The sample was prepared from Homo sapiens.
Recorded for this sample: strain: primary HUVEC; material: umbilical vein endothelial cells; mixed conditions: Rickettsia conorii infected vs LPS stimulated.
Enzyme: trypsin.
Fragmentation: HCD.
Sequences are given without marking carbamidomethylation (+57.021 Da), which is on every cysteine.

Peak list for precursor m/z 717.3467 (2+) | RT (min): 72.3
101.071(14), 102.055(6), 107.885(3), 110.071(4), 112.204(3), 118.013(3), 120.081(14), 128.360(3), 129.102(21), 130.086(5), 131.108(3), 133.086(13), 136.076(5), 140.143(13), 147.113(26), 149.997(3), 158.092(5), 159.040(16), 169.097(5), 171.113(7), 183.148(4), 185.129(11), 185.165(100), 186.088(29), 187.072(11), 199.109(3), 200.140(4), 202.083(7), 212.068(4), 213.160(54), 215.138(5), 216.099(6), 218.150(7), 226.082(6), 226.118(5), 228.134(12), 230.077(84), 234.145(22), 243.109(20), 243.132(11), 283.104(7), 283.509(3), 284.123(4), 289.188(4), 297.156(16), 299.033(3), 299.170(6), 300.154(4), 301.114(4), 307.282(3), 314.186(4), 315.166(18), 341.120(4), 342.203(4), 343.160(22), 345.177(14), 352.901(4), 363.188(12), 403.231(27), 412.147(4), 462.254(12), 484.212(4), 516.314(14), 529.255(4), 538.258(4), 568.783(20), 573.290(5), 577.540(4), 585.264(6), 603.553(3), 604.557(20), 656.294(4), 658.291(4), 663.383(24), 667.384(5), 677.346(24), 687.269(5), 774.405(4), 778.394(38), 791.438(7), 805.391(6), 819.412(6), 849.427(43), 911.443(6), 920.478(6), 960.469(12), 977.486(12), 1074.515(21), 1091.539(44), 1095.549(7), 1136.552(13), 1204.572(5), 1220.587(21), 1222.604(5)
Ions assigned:
mz,ion
230.077,b2
1091.539,y10
849.427,y8
778.394,y7
147.113,y1
677.346,y6
234.145,y2
343.160,b3
129.102,y1-H2O
1074.515,y10-NH3
315.166,a3
159.040,b1
101.071,immonium Q
345.177,y3-H2O
363.188,y3
977.486,y9
960.469,y9-NH3
462.254,y4
202.083,a2
585.264,b5
102.055,immonium E
299.170,internal ALN
573.290,y5-NH3
130.086,y1-NH3
656.294,b6
212.068,b2-H2O
Call: [Carbamyl]-DALNQATSQVESK [0.99]
Theoretical neutral mass: 1432.6794 Da
Intensity explained: 43%
Source protein: Ribosome-binding protein 1 (RRBP1, Q9P2E9)
Position in protein: 807-819
Taxon: Homo sapiens
Measured neutral mass: 1432.679 Da
Order not fixed by the main ion series: S8-Q9